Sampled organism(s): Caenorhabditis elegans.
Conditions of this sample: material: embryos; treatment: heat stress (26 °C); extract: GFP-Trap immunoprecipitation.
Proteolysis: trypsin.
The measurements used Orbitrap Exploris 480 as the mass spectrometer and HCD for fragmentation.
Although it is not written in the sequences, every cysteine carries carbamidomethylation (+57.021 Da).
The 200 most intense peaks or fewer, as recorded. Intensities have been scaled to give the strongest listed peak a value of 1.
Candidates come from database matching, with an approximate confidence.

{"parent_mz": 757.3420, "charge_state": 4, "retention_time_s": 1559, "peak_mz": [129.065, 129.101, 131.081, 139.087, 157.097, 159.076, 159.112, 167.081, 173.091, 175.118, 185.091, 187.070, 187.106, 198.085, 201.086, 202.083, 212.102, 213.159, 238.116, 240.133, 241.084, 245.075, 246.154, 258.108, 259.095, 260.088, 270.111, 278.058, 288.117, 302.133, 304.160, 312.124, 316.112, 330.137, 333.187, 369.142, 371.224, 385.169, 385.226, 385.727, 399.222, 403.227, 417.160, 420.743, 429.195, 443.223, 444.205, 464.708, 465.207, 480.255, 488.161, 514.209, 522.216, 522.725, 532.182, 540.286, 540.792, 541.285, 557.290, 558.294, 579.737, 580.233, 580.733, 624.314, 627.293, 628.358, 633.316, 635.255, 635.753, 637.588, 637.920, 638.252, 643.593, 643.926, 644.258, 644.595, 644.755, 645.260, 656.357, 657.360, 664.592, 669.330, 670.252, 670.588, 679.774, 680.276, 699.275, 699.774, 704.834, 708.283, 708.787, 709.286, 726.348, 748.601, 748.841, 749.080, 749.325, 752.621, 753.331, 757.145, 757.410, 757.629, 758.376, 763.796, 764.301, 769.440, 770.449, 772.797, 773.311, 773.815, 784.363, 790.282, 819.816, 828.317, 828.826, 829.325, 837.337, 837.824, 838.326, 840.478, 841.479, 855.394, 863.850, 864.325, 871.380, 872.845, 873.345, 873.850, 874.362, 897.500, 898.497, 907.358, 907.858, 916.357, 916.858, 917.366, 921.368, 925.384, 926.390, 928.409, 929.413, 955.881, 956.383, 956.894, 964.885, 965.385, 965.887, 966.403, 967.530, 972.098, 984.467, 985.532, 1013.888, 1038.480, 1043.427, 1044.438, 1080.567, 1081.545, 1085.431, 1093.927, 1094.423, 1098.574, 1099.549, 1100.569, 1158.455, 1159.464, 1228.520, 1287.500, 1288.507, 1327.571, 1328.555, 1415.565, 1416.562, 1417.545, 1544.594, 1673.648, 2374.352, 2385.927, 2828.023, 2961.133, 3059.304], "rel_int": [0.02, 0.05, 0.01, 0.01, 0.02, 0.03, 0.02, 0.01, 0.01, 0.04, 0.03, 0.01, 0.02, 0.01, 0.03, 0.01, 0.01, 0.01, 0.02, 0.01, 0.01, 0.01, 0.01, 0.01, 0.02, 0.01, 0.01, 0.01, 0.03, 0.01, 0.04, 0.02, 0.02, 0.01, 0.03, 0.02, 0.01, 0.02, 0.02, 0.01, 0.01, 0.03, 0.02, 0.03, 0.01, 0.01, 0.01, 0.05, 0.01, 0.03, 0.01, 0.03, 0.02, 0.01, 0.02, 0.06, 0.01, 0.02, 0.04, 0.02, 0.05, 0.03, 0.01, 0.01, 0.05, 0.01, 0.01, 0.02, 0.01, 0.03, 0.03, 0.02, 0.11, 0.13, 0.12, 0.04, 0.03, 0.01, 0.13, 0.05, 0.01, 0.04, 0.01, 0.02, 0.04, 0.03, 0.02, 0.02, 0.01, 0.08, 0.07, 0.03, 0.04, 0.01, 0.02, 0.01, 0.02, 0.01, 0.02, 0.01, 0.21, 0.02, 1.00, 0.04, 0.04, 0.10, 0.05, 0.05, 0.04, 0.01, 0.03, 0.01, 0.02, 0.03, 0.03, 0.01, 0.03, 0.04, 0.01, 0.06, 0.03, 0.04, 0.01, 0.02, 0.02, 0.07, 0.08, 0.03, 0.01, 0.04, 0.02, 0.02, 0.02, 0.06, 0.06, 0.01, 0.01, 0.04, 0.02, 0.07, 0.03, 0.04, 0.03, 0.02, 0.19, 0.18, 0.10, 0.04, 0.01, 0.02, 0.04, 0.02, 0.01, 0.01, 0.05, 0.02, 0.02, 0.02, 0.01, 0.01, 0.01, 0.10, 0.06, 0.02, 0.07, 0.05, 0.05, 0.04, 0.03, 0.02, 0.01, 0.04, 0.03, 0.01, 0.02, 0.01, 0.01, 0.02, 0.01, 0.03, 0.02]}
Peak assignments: 175.118 -> y1 +R, 304.160 -> y2 +E, 403.227 -> y3 +V, 540.286 -> y4 +H, 669.330 -> y5 +E, 784.363 -> y6 +D, 871.380 -> y7 +S, 928.409 -> y8 +G, 464.708 -> y8^2, 1043.427 -> y9 +D, 522.216 -> y9^2, 1158.455 -> y10 +D, 579.737 -> y10^2, 1287.500 -> y11 +E, 679.774 -> y12^2 +A, 1415.565 -> y13 +G, 708.283 -> y13^2, 1544.594 -> y14 +E, 772.797 -> y14^2, 1673.648 -> y15 +E, 837.337 -> y15^2, 872.845 -> y16^2 +A, 916.357 -> y17^2 +S, 964.885 -> y18^2 +P, 643.593 -> y18^3, 1093.927 -> y21^2 +GSN, 444.205 -> b4, 557.290 -> b5 +I, 656.357 -> b6 +V, 769.440 -> b7 +L, 385.226 -> b7^2, 840.478 -> b8 +A, 420.743 -> b8^2, 897.500 -> b9 +G, 1098.574 -> b11 +SN, 635.255 -> y11-H2O^2, 699.275 -> y13-H2O^2, 699.774 -> y13-NH3^2, 763.796 -> y14-H2O^2, 828.317 -> y15-H2O^2, 863.850 -> y16-H2O^2, 864.325 -> y16-NH3^2, 907.358 -> y17-H2O^2, 955.881 -> y18-H2O^2, 1085.431 -> y21-NH3^2, 240.133 -> b2-H2O, 1080.567 -> b11-H2O, 1081.545 -> b11-NH3, 633.316 -> b13-NH3^2, 129.065 -> internal AG, 131.081 -> internal SA-CO, 157.097 -> internal PS-CO, 159.076 -> internal SA, 167.081 -> internal PS-H2O, 173.091 -> internal AE-CO, 185.091 -> internal PS, 187.070 -> internal EG, 201.086 -> internal AE, 202.083 -> internal SN, 212.102 -> internal NP, 213.159 -> internal IV, 245.075 -> internal ED, 258.108 -> internal EGA, 260.088 -> internal DGS, 288.117 -> internal SAE, 316.112 -> internal EGE, 330.137 -> internal AGSN, 385.169 -> internal PSAE, 399.222 -> internal GEIV, 417.160 -> internal SAEE, 429.195 -> internal EGEI, 514.209 -> internal PSAEE, 385.727 -> b7^2 isotope, 465.207 -> y8^2 isotope, 541.285 -> y4 isotope, 558.294 -> b5 isotope, 580.233 -> y10^2 isotope, 580.733 -> y10^2 2nd isotope, 635.753 -> y11-H2O^2 isotope, 643.926 -> y18^3 isotope, 644.258 -> y18^3 2nd isotope, 644.595 -> y18^3 3rd isotope, 657.360 -> b6 isotope, 680.276 -> y12^2 isotope, 708.787 -> y13^2 isotope, 709.286 -> y13^2 2nd isotope, 764.301 -> y14-H2O^2 isotope, 770.449 -> b7 isotope, 828.826 -> y15-H2O^2 isotope, 829.325 -> y15-H2O^2 2nd isotope, 841.479 -> b8 isotope, 873.345 -> y16^2 isotope, 873.850 -> y16^2 2nd isotope, 898.497 -> b9 isotope, 907.858 -> y17-H2O^2 isotope, 916.858 -> y17^2 isotope, 917.366 -> y17^2 2nd isotope, 929.413 -> y8 isotope, 956.383 -> y18-H2O^2 isotope, 965.385 -> y18^2 isotope, 965.887 -> y18^2 2nd isotope, 1044.438 -> y9 isotope, 1094.423 -> y21^2 isotope, 1159.464 -> y10 isotope, 1288.507 -> y11 isotope, 1416.562 -> y13 isotope
Candidate: KEGEIVLAGSNPSAEEGAEDDGSDEHVER
Match probability: 99%
Modifications: none; Chemical formula: C122H192N36O54; Theoretical neutral mass: 3025.3385 Da; Error: +0.1 ppm; Intensity explained: 60%; From protein: Translationally-controlled tumor protein homolog (tct-1, Q93573); Measured neutral mass: 3025.339 Da; Order not shown by the fragments: K1-E4, S10-N11